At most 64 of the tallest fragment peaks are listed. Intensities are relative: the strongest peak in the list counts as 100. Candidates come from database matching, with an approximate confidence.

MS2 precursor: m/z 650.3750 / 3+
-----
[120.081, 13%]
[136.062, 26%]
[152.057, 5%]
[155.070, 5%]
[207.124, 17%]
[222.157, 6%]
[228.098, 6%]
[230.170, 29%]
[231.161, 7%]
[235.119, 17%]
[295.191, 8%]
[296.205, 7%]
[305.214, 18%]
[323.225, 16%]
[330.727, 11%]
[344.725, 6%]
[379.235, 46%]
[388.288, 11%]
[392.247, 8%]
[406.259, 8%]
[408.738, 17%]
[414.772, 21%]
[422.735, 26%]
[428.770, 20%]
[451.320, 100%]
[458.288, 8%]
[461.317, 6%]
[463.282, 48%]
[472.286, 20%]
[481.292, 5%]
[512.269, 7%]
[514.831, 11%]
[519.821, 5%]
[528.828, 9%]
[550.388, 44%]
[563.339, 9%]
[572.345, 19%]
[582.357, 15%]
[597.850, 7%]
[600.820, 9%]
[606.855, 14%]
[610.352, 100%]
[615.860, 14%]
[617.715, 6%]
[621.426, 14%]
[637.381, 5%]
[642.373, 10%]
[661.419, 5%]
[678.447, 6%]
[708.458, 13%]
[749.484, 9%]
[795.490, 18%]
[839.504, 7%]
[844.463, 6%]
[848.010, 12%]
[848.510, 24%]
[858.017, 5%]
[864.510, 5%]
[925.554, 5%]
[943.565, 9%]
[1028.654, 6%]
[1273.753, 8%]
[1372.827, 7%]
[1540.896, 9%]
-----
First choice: [TMTpro]-SAFPHLQDAQVK[TMTpro] (prob. 99%)
PTMs: a TMTpro tag on the N-terminus and a TMTpro tag on K12
Monoisotopic mass: 1948.1027 Da
Intensity explained: 42%
Bonds covered: 9 of 11
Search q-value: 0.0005
Observed mass: 1948.103 Da
Peak annotations: imm. F = 120.081; tag ion = 305.214; b(1) = 392.247; b(5)++ = 422.735; y(1) = 451.320; b(2) = 463.282; y(2) = 550.388; a(3) = 582.357; b(8)++ = 600.820; b(3) = 610.352; y(3)-NH3 = 661.419; y(3) = 678.447; y(4) = 749.484; b(5) = 844.463; y(5) = 864.510

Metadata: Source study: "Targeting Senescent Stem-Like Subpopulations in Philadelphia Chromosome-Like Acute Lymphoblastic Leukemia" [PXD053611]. The analysed material came from Mus musculus. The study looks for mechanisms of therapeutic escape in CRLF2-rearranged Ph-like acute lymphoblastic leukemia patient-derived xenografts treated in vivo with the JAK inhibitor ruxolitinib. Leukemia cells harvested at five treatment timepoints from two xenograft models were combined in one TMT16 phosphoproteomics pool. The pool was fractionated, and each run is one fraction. The sample: run type: fraction series; material: leukemia cells from xenograft; health: CRLF2-rearranged Ph-like B-cell acute lymphoblastic leukemia; treatment: ruxolitinib in vivo; extract: TiO2 phosphopeptide enrichment; mixed channels: ruxolitinib 0, 3, 7, 28, 56 days in two xenograft models; fraction: 2. Cleaved with trypsin. Acquisition: HCD on Q Exactive HF.